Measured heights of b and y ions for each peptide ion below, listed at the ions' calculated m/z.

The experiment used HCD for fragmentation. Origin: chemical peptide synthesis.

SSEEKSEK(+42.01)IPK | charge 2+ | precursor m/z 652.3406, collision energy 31
244.166 (100) (y(2))
1060.516 (29) (b(9))
743.430 (24) (y(6))
947.432 (17) (b(8))
871.525 (12) (y(7))
147.113 (8) (y(1))
433.157 (8) (b(4))
608.825 (8) (y(10)++)
175.071 (7) (b(2))
1000.567 (7) (y(8))
500.787 (6) (y(8)++)
565.309 (6) (y(9)++)
304.114 (5) (b(3))
357.250 (5) (y(3))
436.266 (5) (y(7)++)
527.355 (5) (y(4))
474.219 (4) (b(8)++)
561.251 (4) (b(5))
648.284 (4) (b(6))
656.398 (4) (y(5))
777.326 (4) (b(7))
1129.610 (3) (y(9))

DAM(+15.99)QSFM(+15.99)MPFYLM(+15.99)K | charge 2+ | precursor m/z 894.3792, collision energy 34
294.148 (100) (y(2))
814.417 (89) (y(6))
334.107 (85) (b(3))
407.232 (65) (y(3))
570.296 (43) (y(4))
147.113 (38) (y(1))
187.071 (30) (b(2))
945.457 (23) (y(7))
549.197 (20) (b(5))
462.165 (19) (b(4))
1092.493 (10) (y(8))
843.301 (9) (b(7))
1239.561 (9) (y(9))
1326.593 (9) (y(10))
717.364 (7) (y(5))
696.266 (6) (b(6))
974.342 (3) (b(8))
801.347 (2) (y(12)++)

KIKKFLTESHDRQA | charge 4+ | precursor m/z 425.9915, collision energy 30
472.215 (100) (y(8)++)
524.955 (74) (y(13)+++)
528.757 (71) (y(9)++)
357.170 (61) (y(6)++)
489.242 (57) (y(4))
602.291 (50) (y(10)++)
666.339 (50) (y(11)++)
487.260 (43) (y(12)+++)
313.654 (25) (y(5)++)
242.186 (19) (b(2))
374.215 (17) (y(3))
713.333 (17) (y(6))
626.300 (13) (y(5))
370.281 (10) (b(3))
444.562 (10) (y(11)+++)
730.386 (10) (y(12)++)
323.226 (9) (b(5)++)
943.423 (9) (y(8))
249.692 (8) (b(4)++)
842.375 (8) (y(7))
401.863 (7) (y(10)+++)
379.768 (6) (b(6)++)
494.813 (5) (b(8)++)
498.376 (5) (b(4))
404.908 (3) (b(10)+++)
495.284 (3) (b(12)+++)

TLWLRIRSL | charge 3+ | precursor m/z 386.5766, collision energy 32
472.295 (100) (y(7)++)
528.837 (33) (y(8)++)
379.256 (8) (y(6)++)
322.714 (6) (y(5)++)
488.319 (6) (y(4))
132.102 (3) (y(1))
215.139 (3) (b(2))
375.235 (3) (y(3))
219.134 (2) (y(2))
514.302 (2) (b(4))

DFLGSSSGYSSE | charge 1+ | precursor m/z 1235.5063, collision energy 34
263.103 (100) (b(2))
433.208 (49) (b(4))
376.187 (45) (b(3))
322.124 (32) (y(3))
520.240 (28) (b(5))
485.188 (18) (y(4))
148.060 (16) (y(1))
607.272 (12) (b(6))
629.241 (10) (y(6))
751.326 (9) (b(8))
542.209 (8) (y(5))
235.092 (7) (y(2))
716.273 (7) (y(7))
860.327 (6) (y(9))
694.304 (5) (b(7))
914.389 (5) (b(9))
973.411 (3) (y(10))
803.305 (2) (y(8))
1001.421 (1) (b(10))

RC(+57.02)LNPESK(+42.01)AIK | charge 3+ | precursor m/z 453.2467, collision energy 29
544.266 (100) (b(4))
588.372 (56) (y(5))
407.737 (49) (y(7)++)
317.139 (33) (b(2))
430.223 (28) (b(3))
814.467 (25) (y(7))
717.414 (19) (y(6))
147.113 (13) (y(1))
272.637 (7) (b(4)++)
260.197 (6) (y(2))
331.234 (6) (y(3))
501.340 (6) (y(4))
321.163 (2) (b(5)++)
770.361 (1) (b(6))

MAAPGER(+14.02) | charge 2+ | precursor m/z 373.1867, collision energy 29
472.251 (100) (y(4))
203.085 (67) (b(2))
236.629 (56) (y(4)++)
543.289 (54) (y(5))
614.326 (51) (y(6))
189.135 (22) (y(1))
274.122 (19) (b(3))
375.199 (19) (y(3))
272.148 (5) (y(5)++)
318.177 (2) (y(2))

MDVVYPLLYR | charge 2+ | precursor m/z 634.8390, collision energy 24
824.466 (100) (y(6))
661.403 (90) (y(5))
346.143 (69) (b(3))
923.535 (52) (y(7))
247.075 (43) (b(2))
445.212 (28) (b(4))
1022.603 (16) (y(8))
608.275 (11) (b(5))
1137.630 (11) (y(9))
412.737 (8) (y(6)++)
338.182 (3) (y(2))
511.805 (3) (y(8)++)
175.119 (2) (y(1))
331.205 (2) (y(5)++)
451.266 (2) (y(3))
564.350 (2) (y(4))

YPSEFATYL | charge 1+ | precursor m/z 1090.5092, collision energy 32
477.198 (100) (b(4))
348.155 (61) (b(3))
624.266 (60) (b(5))
695.304 (47) (b(6))
261.123 (38) (b(2))
796.351 (35) (b(7))
295.165 (22) (y(2))
959.415 (19) (b(8))

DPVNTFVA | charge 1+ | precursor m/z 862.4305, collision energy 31
527.246 (100) (b(5))
312.155 (83) (b(3))
674.314 (66) (b(6))
426.198 (61) (b(4))
213.087 (57) (b(2))
773.383 (15) (b(7))

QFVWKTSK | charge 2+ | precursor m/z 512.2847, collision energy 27
748.435 (100) (y(6))
649.367 (96) (y(5))
463.287 (44) (y(4))
335.193 (38) (y(3))
276.134 (30) (b(2))
234.145 (21) (y(2))
374.721 (20) (y(6)++)
895.504 (16) (y(7))
147.113 (15) (y(1))
325.187 (14) (y(5)++)
375.203 (14) (b(3))
877.457 (11) (b(7))
439.232 (8) (b(7)++)
448.255 (8) (y(7)++)
790.425 (1) (b(6))

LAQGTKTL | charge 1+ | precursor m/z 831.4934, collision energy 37
185.128 (100) (b(2))
361.245 (96) (y(3))
370.208 (62) (b(4))
313.187 (50) (b(3))
700.399 (49) (b(7))
718.409 (29) (y(7))
519.314 (23) (y(5))
471.256 (22) (b(5))
233.150 (20) (y(2))
132.102 (9) (y(1))

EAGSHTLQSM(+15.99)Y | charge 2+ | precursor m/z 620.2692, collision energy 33
182.081 (100) (y(1))
824.390 (96) (b(8))
329.117 (77) (y(2))
696.331 (72) (b(7))
911.422 (67) (b(9))
583.247 (61) (b(6))
416.149 (41) (y(3))
482.199 (33) (b(5))
1058.457 (22) (b(10))
201.087 (17) (b(2))
456.215 (14) (b(9)++)
1039.451 (12) (y(9))
412.698 (9) (b(8)++)
544.207 (6) (y(4))
895.398 (4) (y(7))